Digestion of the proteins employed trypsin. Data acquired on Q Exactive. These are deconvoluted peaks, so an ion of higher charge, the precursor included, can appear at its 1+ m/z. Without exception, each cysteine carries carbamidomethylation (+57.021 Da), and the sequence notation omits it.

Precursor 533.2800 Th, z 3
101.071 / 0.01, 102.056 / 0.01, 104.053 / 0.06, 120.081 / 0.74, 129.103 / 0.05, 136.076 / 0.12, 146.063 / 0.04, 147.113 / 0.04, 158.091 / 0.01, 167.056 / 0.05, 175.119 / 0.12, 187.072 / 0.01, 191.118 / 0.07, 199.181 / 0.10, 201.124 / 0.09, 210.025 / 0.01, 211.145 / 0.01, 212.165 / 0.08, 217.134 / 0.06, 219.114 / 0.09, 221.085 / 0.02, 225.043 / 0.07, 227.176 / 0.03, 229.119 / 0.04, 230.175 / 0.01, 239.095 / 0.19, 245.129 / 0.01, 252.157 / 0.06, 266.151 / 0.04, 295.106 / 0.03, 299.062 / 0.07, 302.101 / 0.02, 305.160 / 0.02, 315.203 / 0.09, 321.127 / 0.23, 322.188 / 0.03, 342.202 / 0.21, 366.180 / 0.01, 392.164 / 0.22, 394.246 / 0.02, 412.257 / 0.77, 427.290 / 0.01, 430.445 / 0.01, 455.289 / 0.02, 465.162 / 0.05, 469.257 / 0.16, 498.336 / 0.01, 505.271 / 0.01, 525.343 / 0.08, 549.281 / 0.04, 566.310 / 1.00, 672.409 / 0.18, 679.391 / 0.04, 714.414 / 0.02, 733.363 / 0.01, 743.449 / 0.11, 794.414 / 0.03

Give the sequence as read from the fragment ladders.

The precursor ion (m/z 533.2800, charge 3+) has a neutral mass of 1596.818 Da.

The y series goes from the C-terminus, and its starting value is water plus a proton (19.018):
y1 175.119: +156.101 = R
y2 322.188: +147.069 = F
y3 469.257: +147.069 = F
y4 566.310: +97.053 = P
y5 679.391: +113.081 = L/I
y6 794.414: +115.023 = D
Taking the last y ion from MH+ leaves 803.41 = a gap (residues unknown)

b series, N-terminal end first, starting from the mass of a proton (1.007):
b2 227.176: +226.169 = a mass that would fit L/I + L/I
b3 342.202: +115.026 = D
b4 455.289: +113.087 = L/I

Joining the ladders at b 455.289 and y 794.414: 349.13 = a gap consistent with W + Y

The steps fix [226.169]DL[349.13]DLPFFR, where a mass stands for residues that they leave open. Leu and Ile weigh the same, so both are written L.

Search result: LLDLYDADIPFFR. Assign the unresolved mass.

226.169: LL, 226.168 by calculation
349.13: YDA, 349.127 by calculation
Calculated mass 1596.819 Da; observed 1596.818 Da.

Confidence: almost certain, 99%
Peak assignments: 120.081 F immonium, 136.076 Y immonium, 158.091 y1-NH3+, 175.119 y1+, 187.072 internal DA, 199.181 a2+, 201.124 internal LD-CO, 211.145 internal IP, 217.134 internal PF-CO, 227.176 b2+, 229.119 internal LD, 245.129 internal PF, 302.101 internal DAD, 305.160 y2-NH3+, 322.188 y2+, 342.202 b3+, 427.290 a4+, 455.289 b4+, 465.162 internal YDAD, 469.257 y3+, 549.281 y4-NH3+, 566.310 y4+, 679.391 y5+, 794.414 y6+